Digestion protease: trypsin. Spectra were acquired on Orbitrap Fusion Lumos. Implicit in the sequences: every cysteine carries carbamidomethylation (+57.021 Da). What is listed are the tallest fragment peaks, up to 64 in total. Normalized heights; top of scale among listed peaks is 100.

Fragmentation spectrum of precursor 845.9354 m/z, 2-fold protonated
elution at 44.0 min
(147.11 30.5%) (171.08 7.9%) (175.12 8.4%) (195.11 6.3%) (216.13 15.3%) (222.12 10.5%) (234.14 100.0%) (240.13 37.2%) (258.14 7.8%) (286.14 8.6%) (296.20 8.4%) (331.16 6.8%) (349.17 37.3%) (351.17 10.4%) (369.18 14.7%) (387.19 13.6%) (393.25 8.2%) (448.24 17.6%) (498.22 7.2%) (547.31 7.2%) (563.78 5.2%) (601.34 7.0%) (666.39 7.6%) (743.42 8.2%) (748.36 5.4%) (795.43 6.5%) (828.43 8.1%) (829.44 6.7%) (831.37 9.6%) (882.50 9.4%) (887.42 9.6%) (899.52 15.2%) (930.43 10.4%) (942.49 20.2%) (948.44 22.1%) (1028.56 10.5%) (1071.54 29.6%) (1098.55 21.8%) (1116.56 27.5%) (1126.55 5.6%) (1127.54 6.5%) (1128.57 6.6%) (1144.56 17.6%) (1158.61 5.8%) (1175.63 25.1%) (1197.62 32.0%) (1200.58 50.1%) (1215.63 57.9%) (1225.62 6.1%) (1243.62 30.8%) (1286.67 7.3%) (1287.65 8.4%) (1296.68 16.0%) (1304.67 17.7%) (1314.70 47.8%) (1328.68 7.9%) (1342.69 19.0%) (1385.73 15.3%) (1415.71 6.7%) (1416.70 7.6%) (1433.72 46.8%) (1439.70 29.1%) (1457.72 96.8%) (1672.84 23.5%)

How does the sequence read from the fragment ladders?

The precursor has m/z 845.9354 and charge 2+, which gives a neutral mass of 1689.856 Da.

For the y series, read from the C-terminus and start from water plus a proton (19.018):
y1 147.11: +128.09 = K
y2 234.14: +87.03 = S
y3 349.17: +115.03 = D
y4 448.24: +99.07 = V
y5 547.31: +99.07 = V
y7 743.42: +196.11 = possibly P + V (order not shown)
y8 899.52: +156.10 = R
y9 1028.56: +129.04 = E
y10 1175.63: +147.07 = F
y11 1304.67: +129.04 = E
y12 1433.72: +129.05 = E
From: last y ion; to: whole peptide (MH+); difference: 257.14 = possibly E + K, or R + T (order not shown)

b series, read from the N-terminus, beginning at a proton (1.007):
b2 258.14: +257.13 = possibly A + W, or E + K, or R + T (order not shown)
b3 387.19: +129.05 = E
b 948.44: +561.25 = a stretch of undetermined residues
b 1144.56: +196.12 = possibly P + V (order not shown)
b 1243.62: +99.06 = V
b 1342.69: +99.07 = V
b 1457.72: +115.03 = D
From the final b ion to the full peptide (MH+, water subtracted): 215.13 = possibly K + S (order not shown)

Reading, N- to C-terminus: [257.13]EEFER[196.12]VVDSK (unresolved stretches are given as masses).

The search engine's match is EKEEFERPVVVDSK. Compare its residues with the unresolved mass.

Gap 257.13 -> EK (257.138)
Gap 196.12 -> PV (196.121)
Peptide mass: 1689.857 Da (calculated).

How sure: confident
Peaks accounted for:
mz,ion
147.11,y1
216.13,y2-H2O
234.14,y2
240.13,b2-H2O
258.14,b2
296.20,internal-PVV
331.16,y3-H2O
349.17,y3
369.18,b3-H2O
387.19,b3
448.24,y4
498.22,b4-H2O
547.31,y5
563.78,b9-H2O 2+
743.42,y7
882.50,y8-NH3
899.52,y8
930.43,b7-H2O
948.44,b7
1028.56,y9
1116.56,a9
1126.55,b9-H2O
1127.54,b9-NH3
1144.56,b9
1158.61,y10-NH3
1175.63,y10
1215.63,a10
1225.62,b10-H2O
1243.62,b10
1286.67,y11-H2O
1287.65,y11-NH3
1304.67,y11
1314.70,a11
1342.69,b11
1415.71,y12-H2O
1416.70,y12-NH3
1433.72,y12
1439.70,b12-H2O
1457.72,b12